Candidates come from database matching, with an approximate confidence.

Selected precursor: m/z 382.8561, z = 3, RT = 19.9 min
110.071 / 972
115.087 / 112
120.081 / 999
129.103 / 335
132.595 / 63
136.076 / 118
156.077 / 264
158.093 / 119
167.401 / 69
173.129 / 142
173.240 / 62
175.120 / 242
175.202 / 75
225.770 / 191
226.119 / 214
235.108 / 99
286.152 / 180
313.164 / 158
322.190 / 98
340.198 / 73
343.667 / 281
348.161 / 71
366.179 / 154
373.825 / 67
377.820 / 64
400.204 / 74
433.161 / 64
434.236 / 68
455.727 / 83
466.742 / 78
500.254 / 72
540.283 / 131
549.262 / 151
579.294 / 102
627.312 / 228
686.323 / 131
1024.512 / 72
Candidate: FAELHDTSAR
Assignment confidence: confident
Mods: none
Calculated mass: 1145.5465 Da
Mass error: -0.1 ppm
Intensity explained: 53%
Backbone bonds with an ion: 6 of 9
Stretches of unproven order: A2-E3, T7-A9
What each peak is:
110.071 / 972 <immonium H>
115.087 / 112 <?>
120.081 / 999 <immonium F>
129.103 / 335 <?>
132.595 / 63 <?>
136.076 / 118 <?>
156.077 / 264 <?>
158.093 / 119 <y1-NH3>
167.401 / 69 <?>
173.129 / 142 <?>
173.240 / 62 <?>
175.120 / 242 <y1>
175.202 / 75 <?>
225.770 / 191 <?>
226.119 / 214 <?>
235.108 / 99 <?>
286.152 / 180 <?>
313.164 / 158 <?>
322.190 / 98 <?>
340.198 / 73 <?>
343.667 / 281 <y6(2+)>
348.161 / 71 <b3>
366.179 / 154 <internal LHD>
373.825 / 67 <?>
377.820 / 64 <?>
400.204 / 74 <y7(2+)>
433.161 / 64 <?>
434.236 / 68 <y4>
455.727 / 83 <y8-H2O(2+)>
466.742 / 78 <?>
500.254 / 72 <y9(2+)>
540.283 / 131 <?>
549.262 / 151 <y5>
579.294 / 102 <?>
627.312 / 228 <?>
686.323 / 131 <y6>
1024.512 / 72 <?>

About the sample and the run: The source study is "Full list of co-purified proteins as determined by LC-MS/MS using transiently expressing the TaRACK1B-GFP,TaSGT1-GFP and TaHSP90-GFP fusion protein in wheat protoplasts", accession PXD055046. This sample is of Triticum aestivum origin. GFP-tagged wheat proteins TaRACK1B, TaSGT1 and TaHSP90 were transiently expressed in wheat protoplasts and immunoprecipitated to identify their co-purifying interacting proteins by LC-MS/MS. Each run holds the pull-down of one bait protein. Sample details: material: protoplasts; genotype: transient expression of TaSGT1-GFP; treatment: bait TaSGT1-GFP; time: 16 h after transfection; extract: immunoprecipitation eluate. The protease used was trypsin. Fragmented using HCD.